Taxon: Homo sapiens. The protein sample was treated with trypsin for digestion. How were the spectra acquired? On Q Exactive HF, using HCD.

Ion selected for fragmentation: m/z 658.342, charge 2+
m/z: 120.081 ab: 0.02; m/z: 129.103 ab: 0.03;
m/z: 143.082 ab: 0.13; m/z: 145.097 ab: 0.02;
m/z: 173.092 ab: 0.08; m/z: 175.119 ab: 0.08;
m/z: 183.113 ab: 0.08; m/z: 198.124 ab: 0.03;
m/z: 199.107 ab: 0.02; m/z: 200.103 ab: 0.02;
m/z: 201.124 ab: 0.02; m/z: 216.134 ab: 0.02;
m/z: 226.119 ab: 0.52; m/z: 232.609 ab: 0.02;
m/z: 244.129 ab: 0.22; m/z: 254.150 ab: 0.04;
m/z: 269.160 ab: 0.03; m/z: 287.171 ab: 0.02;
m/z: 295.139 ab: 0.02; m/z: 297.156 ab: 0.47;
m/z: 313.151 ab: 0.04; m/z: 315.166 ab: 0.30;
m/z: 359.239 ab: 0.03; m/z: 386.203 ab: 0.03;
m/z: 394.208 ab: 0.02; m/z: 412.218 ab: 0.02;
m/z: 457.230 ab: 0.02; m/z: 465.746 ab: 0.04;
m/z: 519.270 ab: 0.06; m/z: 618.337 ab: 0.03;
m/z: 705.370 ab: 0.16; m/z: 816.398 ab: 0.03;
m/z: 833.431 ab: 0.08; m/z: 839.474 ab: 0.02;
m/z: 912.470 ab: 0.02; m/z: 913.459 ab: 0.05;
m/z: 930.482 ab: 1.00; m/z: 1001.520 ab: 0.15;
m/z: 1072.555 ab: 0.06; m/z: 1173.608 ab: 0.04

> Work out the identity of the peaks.
y(1) +R: 175.12
y(3) +AL: 359.24
y(4) +C(+57.02): 519.27
y(5) +V: 618.34
y(6) +S: 705.37
y(7) +Q: 833.43
y(8) +P: 930.48
y(8)++: 465.75
y(9) +A: 1001.52
y(10) +A: 1072.56
y(11) +T: 1173.61
b(1) +(+43.01)-V: 143.08
b(2) +T: 244.13
b(3) +A: 315.17
b(4) +A: 386.20
y(7)-NH3: 816.40
y(8)-H2O: 912.47
y(8)-NH3: 913.46
y(8)-NH3++: 457.23
b(2)-H2O: 226.12
b(3)-H2O: 297.16
a(2): 216.13
a(3): 287.17
internal TA-CO: 145.10
internal TA: 173.09
internal PQS-H2O: 295.14
internal PQS: 313.15
internal PQSV: 412.22

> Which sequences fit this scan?
(+43.01)-VTAAPQSVC(+57.02)ALR - 0.90

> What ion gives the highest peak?
Assignment for m/z 930.482: y(8), i.e. the last 8 residues (PQSVCALR), charge 1+.